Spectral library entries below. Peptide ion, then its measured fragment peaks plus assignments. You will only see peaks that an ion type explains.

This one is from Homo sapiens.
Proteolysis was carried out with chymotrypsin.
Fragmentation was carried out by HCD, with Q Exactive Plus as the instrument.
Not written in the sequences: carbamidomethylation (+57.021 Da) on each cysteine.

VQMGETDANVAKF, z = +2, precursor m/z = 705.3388
101.071		8 (immonium Q)
102.055		7 (immonium E)
104.053		9 (immonium M)
120.081		16 (immonium F)
166.086		8 (y1)
187.071		6 (GE internal)
200.139		19 (a2)
211.107		36 (b2-17)
228.134		100 (b2)
285.156		5 (ANV internal)
294.181		13 (y2)
318.113		4 (MGE internal)
359.175		4 (b3)
365.219		13 (y3)
400.180		4 (DANV internal)
402.161		4 (TDAN internal)
464.290		4 (y4)
578.327		5 (y5)
646.797		11 (y12-18^2+)
649.367		12 (y6)
865.439		15 (y8)
994.479		5 (y9)
1051.506		31 (y10)
1164.528		5 (y11-18)
1182.545		70 (y11)
Confidence: 99%

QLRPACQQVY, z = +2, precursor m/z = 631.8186
101.071		47 (a1)
133.044		18 (immonium C(cam))
136.076		56 (immonium Y)
182.081		50 (y1)
281.149		34 (y2)
363.691		18 (b6^2+)
398.252		35 (b3)
418.713		37 (b7-18^2+)
419.208		31 (b7-17^2+)
427.721		50 (b7^2+)
482.743		90 (b8-18^2+)
483.238		58 (b8-17^2+)
491.748		100 (b8^2+)
549.315		39 (b5-17)
709.347		34 (b6-17)
726.368		39 (b6)
826.440		19 (a7)
854.428		61 (b7)
982.490		67 (b8)
Confidence: 99%

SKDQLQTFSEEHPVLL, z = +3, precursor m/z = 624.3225
101.071		15 (immonium Q)
102.055		12 (immonium E)
110.072		30 (immonium H)
120.081		100 (immonium F)
132.102		59 (y1)
166.086		35 (b3^2+)
216.134		13 (b2)
245.186		17 (y2)
441.309		13 (y4)
459.220		11 (b4)
483.182		16 (SEEH internal)
572.305		16 (b5)
700.363		11 (b6)
715.830		13 (b12^2+)
783.398		12 (b7-18)
813.891		18 (b14^2+)
923.486		28 (y8)
1070.551		9 (y9)
Confidence: 99%

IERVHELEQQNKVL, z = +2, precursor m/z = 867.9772
342.214		3 (NKV internal)
359.264		9 (y3)
399.234		9 (b3)
473.307		5 (y4)
498.303		8 (b4)
503.767		3 (b8^2+)
567.797		10 (b9^2+)
623.317		4 (b10-17^2+)
631.828		18 (b10^2+)
635.361		19 (b5)
680.335		6 (b11-17^2+)
688.848		26 (b11^2+)
729.422		4 (y6)
743.888		6 (b12-18^2+)
744.382		42 (b12-17^2+)
746.914		4 (y12^2+)
752.894		78 (b12^2+)
764.402		22 (b6)
793.423		50 (b13-18^2+)
793.920		55 (b13-17^2+)
802.428		100 (b13^2+)
811.432		5 (y13^2+)
840.458		3 (y7-18)
858.464		5 (y7)
858.970		13 (precursor-18^2+)
859.464		44 (precursor-17^2+)
877.487		18 (b7)
971.547		5 (y8)
1006.527		29 (b8)
1100.601		4 (y9)
1134.588		18 (b9)
1234.651		6 (a10)
1237.653		3 (y10)
1262.646		19 (b10)
1376.688		14 (b11)
Confidence: 99%